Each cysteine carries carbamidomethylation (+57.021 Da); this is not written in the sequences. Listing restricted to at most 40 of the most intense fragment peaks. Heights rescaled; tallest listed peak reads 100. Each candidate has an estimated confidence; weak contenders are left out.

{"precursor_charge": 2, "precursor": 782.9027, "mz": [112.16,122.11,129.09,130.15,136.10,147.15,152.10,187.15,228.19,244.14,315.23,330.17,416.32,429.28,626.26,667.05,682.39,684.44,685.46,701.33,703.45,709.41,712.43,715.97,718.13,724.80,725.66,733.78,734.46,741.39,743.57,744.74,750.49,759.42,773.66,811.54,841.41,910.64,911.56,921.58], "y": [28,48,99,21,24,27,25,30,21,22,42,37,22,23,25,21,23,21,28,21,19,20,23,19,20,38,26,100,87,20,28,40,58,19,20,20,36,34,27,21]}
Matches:
  TLDVKS[Phospho]PEAKTPAK [98%]
Modifications: phosphorylation on S6 | Theoretical neutral mass: 1563.7909 Da | Error: -0.1 ppm | Protein: Neurofilament heavy polypeptide (NEFH, P12036) | Position in protein: 758-771 | Neutral mass: 1563.791 Da
Peaks accounted for: {"129.09": "y1-H2O", "147.15": "y1", "187.15": "a2", "315.23": "y3", "330.17": "b3", "416.32": "y4", "429.28": "b4", "667.05": "y12-H2O++", "733.78": "parent-H3PO4++", "841.41": "y8", "910.64": "y9-H3PO4"}

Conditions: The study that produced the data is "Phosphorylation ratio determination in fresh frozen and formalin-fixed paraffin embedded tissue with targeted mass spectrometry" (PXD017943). The sample originates from Homo sapiens. Sample conditions: material: formalin-fixed paraffin-embedded brain tissue; clinical group: normal brain. For these measurements the instrument was Orbitrap Fusion Lumos. Fragment tolerance: 0.5 m/z.